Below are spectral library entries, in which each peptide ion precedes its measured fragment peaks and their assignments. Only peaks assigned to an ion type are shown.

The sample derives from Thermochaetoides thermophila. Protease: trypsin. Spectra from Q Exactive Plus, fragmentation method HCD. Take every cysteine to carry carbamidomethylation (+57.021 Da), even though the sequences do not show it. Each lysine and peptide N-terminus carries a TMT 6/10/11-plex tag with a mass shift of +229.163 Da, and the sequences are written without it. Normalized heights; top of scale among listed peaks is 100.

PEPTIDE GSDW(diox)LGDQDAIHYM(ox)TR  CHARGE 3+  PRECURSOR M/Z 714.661
(110.071,43)[imm. H] (175.118,22)[y1] (230.169,40)[tag ion] (244.092,13)[int DQ] (330.165,22)[y5-CH4SO++] (359.202,16)[y3-CH4SO]
(362.164,26)[y5++] (416.140,10)[int GDQD] (489.249,22)[b3] (522.265,41)[y4-CH4SO] (586.263,33)[y4] (659.324,67)[y5-CH4SO]
(679.322,15)[a4] (693.330,15)[precursor-CH4SO+++] (707.317,100)[b4] (723.322,44)[y5] (772.407,27)[y6-CH4SO] (792.405,21)[a5]
(820.401,37)[b5] (843.444,25)[y7-CH4SO] (877.421,33)[b6] (907.441,12)[y7] (958.471,27)[y8-CH4SO] (992.448,66)[b7]
(1022.474,13)[y8] (1235.537,35)[b9] (1258.580,11)[y11-CH4SO] (1306.572,27)[b10] (1419.659,14)[b11]
Confidence: probable

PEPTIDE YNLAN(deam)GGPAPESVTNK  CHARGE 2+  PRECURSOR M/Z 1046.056
(230.170,38)[tag ion] (365.238,6)[a1] (376.275,13)[y1] (393.233,13)[b1] (479.281,4)[a2] (490.317,13)[y2]
(507.276,24)[b2] (591.366,23)[y3] (620.360,25)[b3] (663.402,4)[a4] (690.436,6)[y4] (691.396,36)[b4]
(777.466,14)[y5] (789.400,3)[b5-NH3] (806.424,100)[b5] (863.445,10)[b6] (920.467,10)[b7] (1003.561,37)[y7]
(1037.052,8)[precursor-H2O++] (1037.551,23)[precursor-NH3++] (1060.560,7)[a9] (1074.603,3)[y8] (1088.556,17)[b9] (1171.652,9)[y9]
(1228.673,9)[y10] (1267.684,3)[y11-H2O] (1268.674,4)[y11-NH3] (1285.693,65)[y11] (1314.649,4)[b11] (1400.720,16)[y12]
(1471.759,6)[y13] (1500.748,3)[b13]
Confidence: secure

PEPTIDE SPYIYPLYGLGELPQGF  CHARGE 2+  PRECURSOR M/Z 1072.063
(136.075,13)[imm. Y] (166.086,10)[y1] (183.148,5)[int PL-CO] (198.123,14)[int PQ-CO] (211.143,6)[int PL] (226.118,72)[int PQ]
(230.170,9)[tag ion] (283.139,14)[int PQG] (317.201,18)[b1] (333.154,10)[y3-H2O] (351.165,9)[y3] (374.207,8)[int PYI]
(431.192,18)[y4-NH3] (431.227,6)[int PLYG] (448.218,73)[y4] (549.322,6)[a3] (561.302,7)[y5] (577.317,20)[b3]
(662.406,16)[a4] (690.401,64)[b4] (825.468,14)[a5] (853.464,100)[b5] (950.516,5)[b6] (1035.598,5)[a7]
(1063.599,29)[b7] (1198.663,6)[a8] (1226.660,13)[b8] (1283.684,14)[b9] (1396.774,5)[b10] (1582.828,12)[b12]
(1583.833,13)[b12 M+1]
Confidence: secure

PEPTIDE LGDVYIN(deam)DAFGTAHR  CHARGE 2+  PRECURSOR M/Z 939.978
(110.071,13)[imm. H] (175.119,37)[y1] (230.170,56)[tag ion] (295.150,7)[y2-NH3] (312.178,8)[y2] (315.258,19)[a1]
(343.253,22)[b1] (400.274,6)[b2] (515.301,100)[b3] (614.370,32)[b4] (742.363,6)[y7-NH3] (749.439,14)[a5]
(759.389,75)[y7] (777.433,53)[b5] (857.390,8)[y8-NH3] (862.519,6)[a6] (874.415,97)[y8] (890.518,29)[b6]
(930.975,17)[precursor-H2O++] (931.470,24)[precursor-NH3++] (972.424,9)[y9-NH3] (989.442,68)[y9] (1005.544,48)[b7] (1102.525,19)[y10]
(1120.571,34)[b8] (1191.609,7)[b9] (1265.585,19)[y11] (1364.656,36)[y12] (1536.704,20)[y14]
Confidence: secure